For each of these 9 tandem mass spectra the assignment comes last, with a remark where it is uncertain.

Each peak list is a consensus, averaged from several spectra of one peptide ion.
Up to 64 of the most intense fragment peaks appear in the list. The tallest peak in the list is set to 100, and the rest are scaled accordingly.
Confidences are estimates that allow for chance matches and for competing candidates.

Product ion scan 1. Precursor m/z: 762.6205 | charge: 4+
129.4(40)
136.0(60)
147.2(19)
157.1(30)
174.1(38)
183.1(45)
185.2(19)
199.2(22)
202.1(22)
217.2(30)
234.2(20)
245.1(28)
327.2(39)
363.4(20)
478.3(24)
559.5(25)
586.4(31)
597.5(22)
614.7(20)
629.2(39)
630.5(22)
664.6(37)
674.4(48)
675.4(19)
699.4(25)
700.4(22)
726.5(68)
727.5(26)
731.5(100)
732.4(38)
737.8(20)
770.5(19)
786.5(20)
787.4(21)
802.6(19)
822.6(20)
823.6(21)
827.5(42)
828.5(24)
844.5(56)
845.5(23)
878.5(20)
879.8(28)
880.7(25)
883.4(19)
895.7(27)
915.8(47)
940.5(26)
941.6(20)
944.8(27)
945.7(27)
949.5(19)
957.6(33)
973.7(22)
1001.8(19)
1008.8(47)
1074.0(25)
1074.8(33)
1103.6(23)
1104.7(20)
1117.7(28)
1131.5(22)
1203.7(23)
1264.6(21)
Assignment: NSPN[Deamidated]DMQLMADAPAHHLFVLLGPVDESK
Posterior probability: 45%
Could also be: NSPNDMQ[Deamidated]LMADAPAHHLFVLLGPVDESK (confidence 45%); N[Deamidated]SPNDMQLMADAPAHHLFVLLGPVDESK (confidence 5%)
These differ only in where the modification sits.
Peaks accounted for under the best match:
129.4(40) [none]
136.0(60) [none]
147.2(19) [y1]
157.1(30) [none]
174.1(38) [a2]
183.1(45) [none]
185.2(19) [b2-NH3]
199.2(22) [none]
202.1(22) [b2]
217.2(30) [y2-NH3]
234.2(20) [y2]
245.1(28) [none]
327.2(39) [none]
363.4(20) [y3]
478.3(24) [y4]
559.5(25) [none]
586.4(31) [none]
597.5(22) [none]
614.7(20) [none]
629.2(39) [none]
630.5(22) [none]
664.6(37) [none]
674.4(48) [y6]
675.4(19) [y6 M+1]
699.4(25) [none]
700.4(22) [none]
726.5(68) [none]
727.5(26) [none]
731.5(100) [y7]
732.4(38) [y7 M+1]
737.8(20) [none]
770.5(19) [none]
786.5(20) [none]
787.4(21) [none]
802.6(19) [none]
822.6(20) [none]
823.6(21) [none]
827.5(42) [none]
828.5(24) [none]
844.5(56) [y8]
845.5(23) [y8 M+1]
878.5(20) [none]
879.8(28) [none]
880.7(25) [none]
883.4(19) [b8-H2O]
895.7(27) [none]
915.8(47) [y17^2]
940.5(26) [y9-NH3]
941.6(20) [none]
944.8(27) [none]
945.7(27) [none]
949.5(19) [none]
957.6(33) [y9]
973.7(22) [none]
1001.8(19) [none]
1008.8(47) [y19^2]
1074.0(25) [y20^2]
1074.8(33) [none]
1103.6(23) [b10]
1104.7(20) [b10 M+1]
1117.7(28) [none]
1131.5(22) [none]
1203.7(23) [y11]
1264.6(21) [none]

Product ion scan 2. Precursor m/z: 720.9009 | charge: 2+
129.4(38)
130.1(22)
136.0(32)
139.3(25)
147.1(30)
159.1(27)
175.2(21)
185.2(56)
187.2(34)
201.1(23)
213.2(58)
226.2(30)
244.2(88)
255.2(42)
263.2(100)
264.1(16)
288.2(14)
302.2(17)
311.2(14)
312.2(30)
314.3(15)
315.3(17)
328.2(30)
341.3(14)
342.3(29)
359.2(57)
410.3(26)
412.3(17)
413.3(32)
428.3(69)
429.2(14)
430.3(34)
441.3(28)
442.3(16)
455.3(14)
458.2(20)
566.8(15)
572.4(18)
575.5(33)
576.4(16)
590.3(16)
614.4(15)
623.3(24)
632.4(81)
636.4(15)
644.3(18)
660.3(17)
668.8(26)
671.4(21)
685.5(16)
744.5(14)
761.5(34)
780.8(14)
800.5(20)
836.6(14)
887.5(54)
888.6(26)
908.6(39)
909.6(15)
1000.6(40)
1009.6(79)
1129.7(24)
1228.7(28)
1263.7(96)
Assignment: LVVEISDAADLAPK
Posterior probability: 99%
Peaks accounted for:
129.4(38) [none]
130.1(22) [none]
136.0(32) [none]
139.3(25) [none]
147.1(30) [y1]
159.1(27) [none]
175.2(21) [none]
185.2(56) [a2]
187.2(34) [none]
201.1(23) [none]
213.2(58) [b2]
226.2(30) [y2-H2O]
244.2(88) [y2]
255.2(42) [none]
263.2(100) [none]
264.1(16) [none]
288.2(14) [none]
302.2(17) [none]
311.2(14) [none]
312.2(30) [b3]
314.3(15) [none]
315.3(17) [y3]
328.2(30) [none]
341.3(14) [none]
342.3(29) [none]
359.2(57) [none]
410.3(26) [y4-H2O]
412.3(17) [none]
413.3(32) [a4]
428.3(69) [y4]
429.2(14) [y4 M+1]
430.3(34) [none]
441.3(28) [b4]
442.3(16) [none]
455.3(14) [none]
458.2(20) [none]
566.8(15) [none]
572.4(18) [none]
575.5(33) [none]
576.4(16) [none]
590.3(16) [none]
614.4(15) [y6]
623.3(24) [none]
632.4(81) [none]
636.4(15) [none]
644.3(18) [none]
660.3(17) [none]
668.8(26) [none]
671.4(21) [none]
685.5(16) [y7]
744.5(14) [none]
761.5(34) [none]
780.8(14) [none]
800.5(20) [y8]
836.6(14) [none]
887.5(54) [y9]
888.6(26) [y9 M+1]
908.6(39) [none]
909.6(15) [none]
1000.6(40) [y10]
1009.6(79) [none]
1129.7(24) [y11]
1228.7(28) [y12]
1263.7(96) [none]

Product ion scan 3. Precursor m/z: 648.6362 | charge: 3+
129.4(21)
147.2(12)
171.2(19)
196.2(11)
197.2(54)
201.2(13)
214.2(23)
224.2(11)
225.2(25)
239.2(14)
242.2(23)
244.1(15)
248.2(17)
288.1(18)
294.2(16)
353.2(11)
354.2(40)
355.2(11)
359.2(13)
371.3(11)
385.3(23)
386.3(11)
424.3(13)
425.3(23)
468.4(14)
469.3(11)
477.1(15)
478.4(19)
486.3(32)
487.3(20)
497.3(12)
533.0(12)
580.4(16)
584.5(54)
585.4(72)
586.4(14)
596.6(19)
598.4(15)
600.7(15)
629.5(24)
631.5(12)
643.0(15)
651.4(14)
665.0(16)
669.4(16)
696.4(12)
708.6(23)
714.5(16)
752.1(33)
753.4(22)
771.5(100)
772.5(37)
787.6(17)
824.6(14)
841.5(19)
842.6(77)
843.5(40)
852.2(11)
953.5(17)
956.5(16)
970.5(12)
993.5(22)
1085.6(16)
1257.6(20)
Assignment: QLEASSAGDDQAGEVTHTK
Posterior probability: 99%
Peaks accounted for:
129.4(21) [none]
147.2(12) [y1]
171.2(19) [none]
196.2(11) [none]
197.2(54) [none]
201.2(13) [none]
214.2(23) [a2]
224.2(11) [b2-H2O]
225.2(25) [b2-NH3]
239.2(14) [none]
242.2(23) [b2]
244.1(15) [none]
248.2(17) [y2]
288.1(18) [none]
294.2(16) [none]
353.2(11) [b3-H2O]
354.2(40) [b3-NH3]
355.2(11) [b3-NH3 M+1]
359.2(13) [none]
371.3(11) [b3]
385.3(23) [y3]
386.3(11) [none]
424.3(13) [b4-H2O]
425.3(23) [b4-NH3]
468.4(14) [y4-H2O]
469.3(11) [none]
477.1(15) [none]
478.4(19) [none]
486.3(32) [y4]
487.3(20) [none]
497.3(12) [none]
533.0(12) [none]
580.4(16) [none]
584.5(54) [none]
585.4(72) [y5]
586.4(14) [y5 M+1]
596.6(19) [none]
598.4(15) [b6-H2O]
600.7(15) [none]
629.5(24) [y12^2]
631.5(12) [none]
643.0(15) [precursor-H2O^3]
651.4(14) [none]
665.0(16) [y13^2]
669.4(16) [b7-H2O]
696.4(12) [y6-H2O]
708.6(23) [y14^2]
714.5(16) [y6]
752.1(33) [y15^2]
753.4(22) [none]
771.5(100) [y7]
772.5(37) [y7 M+1]
787.6(17) [y16^2]
824.6(14) [none]
841.5(19) [b9-H2O]
842.6(77) [y8]
843.5(40) [y8 M+1]
852.2(11) [y17^2]
953.5(17) [y9-NH3]
956.5(16) [none]
970.5(12) [y9]
993.5(22) [none]
1085.6(16) [y10]
1257.6(20) [y12]

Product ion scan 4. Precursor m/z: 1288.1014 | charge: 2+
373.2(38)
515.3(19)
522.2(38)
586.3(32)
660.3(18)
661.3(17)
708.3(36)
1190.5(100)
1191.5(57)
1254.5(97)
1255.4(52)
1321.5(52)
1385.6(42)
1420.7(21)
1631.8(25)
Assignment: NFGIGADGVIFVMPGVNDADYTM[Oxidation]R
Posterior probability: 60%
Could also be: another sequence or form (confidence 40%)
Peaks accounted for:
373.2(38) [none]
515.3(19) [none]
522.2(38) [none]
586.3(32) [y4]
660.3(18) [none]
661.3(17) [none]
708.3(36) [none]
1190.5(100) [b12]
1191.5(57) [b12 M+1]
1254.5(97) [y11]
1255.4(52) [y11 M+1]
1321.5(52) [b13]
1385.6(42) [y12]
1420.7(21) [none]
1631.8(25) [y14]

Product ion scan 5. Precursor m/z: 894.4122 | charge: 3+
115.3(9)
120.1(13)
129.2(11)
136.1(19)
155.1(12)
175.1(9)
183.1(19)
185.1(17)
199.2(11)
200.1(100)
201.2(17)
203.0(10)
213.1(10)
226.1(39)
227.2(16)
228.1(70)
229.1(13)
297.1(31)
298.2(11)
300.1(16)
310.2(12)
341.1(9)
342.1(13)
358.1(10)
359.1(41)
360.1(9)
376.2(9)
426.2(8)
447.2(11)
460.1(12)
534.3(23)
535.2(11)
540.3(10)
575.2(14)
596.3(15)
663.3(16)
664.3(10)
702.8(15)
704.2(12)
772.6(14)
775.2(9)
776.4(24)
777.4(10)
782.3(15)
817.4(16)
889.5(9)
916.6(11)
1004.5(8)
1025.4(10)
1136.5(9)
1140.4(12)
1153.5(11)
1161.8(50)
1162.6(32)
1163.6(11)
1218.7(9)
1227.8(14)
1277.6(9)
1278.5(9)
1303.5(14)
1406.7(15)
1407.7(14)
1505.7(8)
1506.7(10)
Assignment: NLMPQAYDELVENC[Carbamidomethyl]N[Deamidated]ILESHYK
Posterior probability: 40%
Could also be: NLMPQAYDELVEN[Deamidated]C[Carbamidomethyl]NILESHYK (confidence 35%); NLMPQ[Deamidated]AYDELVENC[Carbamidomethyl]NILESHYK (confidence 20%)
These differ only in where the modification sits.
Peaks accounted for under the best match:
115.3(9) [none]
120.1(13) [none]
129.2(11) [y1-H2O]
136.1(19) [imm. Y]
155.1(12) [none]
175.1(9) [none]
183.1(19) [none]
185.1(17) [none]
199.2(11) [none]
200.1(100) [a2]
201.2(17) [none]
203.0(10) [none]
213.1(10) [none]
226.1(39) [none]
227.2(16) [none]
228.1(70) [b2]
229.1(13) [none]
297.1(31) [none]
298.2(11) [none]
300.1(16) [none]
310.2(12) [y2]
341.1(9) [b3-H2O]
342.1(13) [b3-NH3]
358.1(10) [none]
359.1(41) [b3]
360.1(9) [b3 M+1]
376.2(9) [none]
426.2(8) [none]
447.2(11) [y3]
460.1(12) [none]
534.3(23) [y4]
535.2(11) [none]
540.3(10) [none]
575.2(14) [none]
596.3(15) [none]
663.3(16) [y5]
664.3(10) [none]
702.8(15) [none]
704.2(12) [y11^2]
772.6(14) [none]
775.2(9) [y19^3]
776.4(24) [y6]
777.4(10) [y6 M+1]
782.3(15) [none]
817.4(16) [none]
889.5(9) [y7]
916.6(11) [none]
1004.5(8) [y8]
1025.4(10) [none]
1136.5(9) [none]
1140.4(12) [none]
1153.5(11) [none]
1161.8(50) [y19^2]
1162.6(32) [none]
1163.6(11) [none]
1218.7(9) [y20-H2O^2]
1227.8(14) [y20^2]
1277.6(9) [none]
1278.5(9) [y10]
1303.5(14) [none]
1406.7(15) [none]
1407.7(14) [none]
1505.7(8) [none]
1506.7(10) [y12]

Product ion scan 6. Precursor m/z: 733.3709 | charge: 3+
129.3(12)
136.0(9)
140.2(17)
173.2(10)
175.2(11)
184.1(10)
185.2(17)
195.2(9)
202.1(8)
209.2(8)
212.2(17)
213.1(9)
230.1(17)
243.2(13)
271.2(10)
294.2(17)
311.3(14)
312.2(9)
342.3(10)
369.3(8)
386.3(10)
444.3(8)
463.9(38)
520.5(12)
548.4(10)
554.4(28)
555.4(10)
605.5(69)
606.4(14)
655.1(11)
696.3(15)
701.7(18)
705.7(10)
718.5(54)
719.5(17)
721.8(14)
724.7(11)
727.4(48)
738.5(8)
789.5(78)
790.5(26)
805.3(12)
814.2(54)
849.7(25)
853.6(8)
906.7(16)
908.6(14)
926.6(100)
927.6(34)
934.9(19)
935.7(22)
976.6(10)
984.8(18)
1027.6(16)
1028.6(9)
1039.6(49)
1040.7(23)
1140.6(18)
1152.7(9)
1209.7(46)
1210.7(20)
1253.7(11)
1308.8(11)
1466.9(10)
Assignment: QTVGN[Deamidated]AC[Carbamidomethyl]GTVGIIHALGNATSR
Posterior probability: 98%
Peaks accounted for:
129.3(12) [none]
136.0(9) [none]
140.2(17) [none]
173.2(10) [none]
175.2(11) [y1]
184.1(10) [none]
185.2(17) [none]
195.2(9) [none]
202.1(8) [a2]
209.2(8) [none]
212.2(17) [b2-H2O]
213.1(9) [none]
230.1(17) [b2]
243.2(13) [none]
271.2(10) [none]
294.2(17) [none]
311.3(14) [b3-H2O]
312.2(9) [none]
342.3(10) [none]
369.3(8) [b4-NH3]
386.3(10) [b4]
444.3(8) [none]
463.9(38) [y9^2]
520.5(12) [y10^2]
548.4(10) [y5]
554.4(28) [b6-H2O]
555.4(10) [b6-H2O M+1]
605.5(69) [y12^2 or y6]
606.4(14) [none]
655.1(11) [y13^2]
696.3(15) [none]
701.7(18) [none]
705.7(10) [y14^2 or b14^2]
718.5(54) [y7]
719.5(17) [y7 M+1]
721.8(14) [none]
724.7(11) [none]
727.4(48) [precursor-H2O^3]
738.5(8) [none]
789.5(78) [y8]
790.5(26) [y8 M+1]
805.3(12) [none]
814.2(54) [y16^2]
849.7(25) [y17^2]
853.6(8) [none]
906.7(16) [none]
908.6(14) [y9-H2O]
926.6(100) [y9]
927.6(34) [y9 M+1]
934.9(19) [none]
935.7(22) [y19^2]
976.6(10) [none]
984.8(18) [none]
1027.6(16) [none]
1028.6(9) [none]
1039.6(49) [y10]
1040.7(23) [y10 M+1]
1140.6(18) [none]
1152.7(9) [y11]
1209.7(46) [y12]
1210.7(20) [y12 M+1]
1253.7(11) [none]
1308.8(11) [y13]
1466.9(10) [y15]

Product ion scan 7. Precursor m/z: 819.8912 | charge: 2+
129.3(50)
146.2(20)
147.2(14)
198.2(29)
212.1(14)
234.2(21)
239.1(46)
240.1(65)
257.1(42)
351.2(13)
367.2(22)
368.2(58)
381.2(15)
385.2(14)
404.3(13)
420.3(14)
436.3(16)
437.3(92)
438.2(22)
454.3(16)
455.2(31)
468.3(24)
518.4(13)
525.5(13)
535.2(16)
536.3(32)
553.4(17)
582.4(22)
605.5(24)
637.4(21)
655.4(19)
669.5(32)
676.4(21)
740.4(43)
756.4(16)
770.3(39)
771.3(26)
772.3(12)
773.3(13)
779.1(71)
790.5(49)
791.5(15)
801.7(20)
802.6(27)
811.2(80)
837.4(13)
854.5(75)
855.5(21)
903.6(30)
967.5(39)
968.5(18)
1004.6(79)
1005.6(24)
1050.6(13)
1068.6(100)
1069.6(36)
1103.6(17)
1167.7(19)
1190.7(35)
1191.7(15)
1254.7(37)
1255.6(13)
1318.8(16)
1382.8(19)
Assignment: QQQSVTLNASNSM[Oxidation]SK
Posterior probability: 99%
Peaks accounted for:
129.3(50) [y1-H2O]
146.2(20) [none]
147.2(14) [y1]
198.2(29) [none]
212.1(14) [none]
234.2(21) [y2]
239.1(46) [b2-H2O]
240.1(65) [b2-NH3]
257.1(42) [b2]
351.2(13) [none]
367.2(22) [b3-H2O]
368.2(58) [b3-NH3]
381.2(15) [y3]
385.2(14) [b3]
404.3(13) [none]
420.3(14) [none]
436.3(16) [none]
437.3(92) [none]
438.2(22) [none]
454.3(16) [b4-H2O]
455.2(31) [b4-NH3]
468.3(24) [y4]
518.4(13) [none]
525.5(13) [none]
535.2(16) [none]
536.3(32) [none]
553.4(17) [b5-H2O]
582.4(22) [y5]
605.5(24) [none]
637.4(21) [none]
655.4(19) [b6-NH3]
669.5(32) [y6]
676.4(21) [none]
740.4(43) [y7]
756.4(16) [none]
770.3(39) [none]
771.3(26) [none]
772.3(12) [none]
773.3(13) [none]
779.1(71) [none]
790.5(49) [none]
791.5(15) [none]
801.7(20) [none]
802.6(27) [none]
811.2(80) [precursor-H2O^2]
837.4(13) [y8-NH3]
854.5(75) [y8]
855.5(21) [y8 M+1]
903.6(30) [none]
967.5(39) [y9]
968.5(18) [y9 M+1]
1004.6(79) [none]
1005.6(24) [none]
1050.6(13) [y10-H2O]
1068.6(100) [y10]
1069.6(36) [y10 M+1]
1103.6(17) [none]
1167.7(19) [y11]
1190.7(35) [none]
1191.7(15) [none]
1254.7(37) [y12]
1255.6(13) [y12 M+1]
1318.8(16) [none]
1382.8(19) [y13]

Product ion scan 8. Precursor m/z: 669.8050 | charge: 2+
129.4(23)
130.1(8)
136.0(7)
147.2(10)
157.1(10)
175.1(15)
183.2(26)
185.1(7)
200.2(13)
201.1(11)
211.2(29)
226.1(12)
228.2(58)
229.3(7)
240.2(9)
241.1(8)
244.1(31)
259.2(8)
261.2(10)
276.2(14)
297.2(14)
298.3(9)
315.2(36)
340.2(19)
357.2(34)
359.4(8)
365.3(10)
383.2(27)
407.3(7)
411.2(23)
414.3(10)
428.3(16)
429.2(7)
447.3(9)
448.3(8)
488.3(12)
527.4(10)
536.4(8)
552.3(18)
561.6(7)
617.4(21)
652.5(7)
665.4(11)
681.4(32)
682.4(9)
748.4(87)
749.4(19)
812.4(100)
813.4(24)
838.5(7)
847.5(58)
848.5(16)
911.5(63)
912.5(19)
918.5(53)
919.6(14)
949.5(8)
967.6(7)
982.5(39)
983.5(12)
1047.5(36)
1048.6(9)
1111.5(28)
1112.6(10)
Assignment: LNEAVMEEM[Oxidation]TR
Posterior probability: 55%
Could also be: LNEAVM[Oxidation]EEMTR (confidence 40%)
These differ only in where the modification sits.
Peaks accounted for under the best match:
129.4(23) [none]
130.1(8) [none]
136.0(7) [none]
147.2(10) [none]
157.1(10) [y1-H2O]
175.1(15) [y1]
183.2(26) [none]
185.1(7) [none]
200.2(13) [a2]
201.1(11) [none]
211.2(29) [b2-NH3]
226.1(12) [none]
228.2(58) [b2]
229.3(7) [none]
240.2(9) [none]
241.1(8) [none]
244.1(31) [none]
259.2(8) [y2-NH3]
261.2(10) [none]
276.2(14) [y2]
297.2(14) [none]
298.3(9) [none]
315.2(36) [none]
340.2(19) [b3-NH3]
357.2(34) [b3]
359.4(8) [none]
365.3(10) [none]
383.2(27) [none]
407.3(7) [none]
411.2(23) [b4-NH3]
414.3(10) [none]
428.3(16) [b4]
429.2(7) [none]
447.3(9) [none]
448.3(8) [none]
488.3(12) [none]
527.4(10) [b5]
536.4(8) [none]
552.3(18) [y4]
561.6(7) [none]
617.4(21) [none]
652.5(7) [none]
665.4(11) [none]
681.4(32) [y5]
682.4(9) [y5 M+1]
748.4(87) [none]
749.4(19) [none]
812.4(100) [y6]
813.4(24) [y6 M+1]
838.5(7) [none]
847.5(58) [none]
848.5(16) [none]
911.5(63) [y7]
912.5(19) [y7 M+1]
918.5(53) [none]
919.6(14) [none]
949.5(8) [none]
967.6(7) [none]
982.5(39) [y8]
983.5(12) [y8 M+1]
1047.5(36) [none]
1048.6(9) [none]
1111.5(28) [y9]
1112.6(10) [y9 M+1]

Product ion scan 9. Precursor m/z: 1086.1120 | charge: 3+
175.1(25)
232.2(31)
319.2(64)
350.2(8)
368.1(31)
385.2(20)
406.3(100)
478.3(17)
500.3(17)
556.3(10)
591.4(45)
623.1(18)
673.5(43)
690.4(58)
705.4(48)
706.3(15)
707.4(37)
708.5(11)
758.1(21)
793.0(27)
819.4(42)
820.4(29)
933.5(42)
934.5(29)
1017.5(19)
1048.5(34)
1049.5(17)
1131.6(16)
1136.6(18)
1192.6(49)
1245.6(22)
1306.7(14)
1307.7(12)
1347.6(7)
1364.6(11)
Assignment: QQQQGHPDDGGNTNASSGNGNGSDNNNNASSGR
Posterior probability: 90%
Peaks accounted for:
175.1(25) [y1]
232.2(31) [y2]
319.2(64) [y3]
350.2(8) [none]
368.1(31) [none]
385.2(20) [b3]
406.3(100) [y4]
478.3(17) [none]
500.3(17) [none]
556.3(10) [none]
591.4(45) [y6]
623.1(18) [none]
673.5(43) [none]
690.4(58) [b6-NH3]
705.4(48) [y7]
706.3(15) [y7 M+1]
707.4(37) [b6]
708.5(11) [b6 M+1]
758.1(21) [none]
793.0(27) [none]
819.4(42) [y8]
820.4(29) [y8 M+1]
933.5(42) [y9]
934.5(29) [y9 M+1]
1017.5(19) [b9-NH3]
1048.5(34) [y10]
1049.5(17) [y10 M+1]
1131.6(16) [b11-NH3]
1136.6(18) [none]
1192.6(49) [y12]
1245.6(22) [b12-NH3]
1306.7(14) [y13]
1307.7(12) [y13 M+1]
1347.6(7) [none]
1364.6(11) [none]

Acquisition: Sample from Zea mays. MS2 fragmentation method: HCD. Fragment m/z values are accurate only to about 0.5.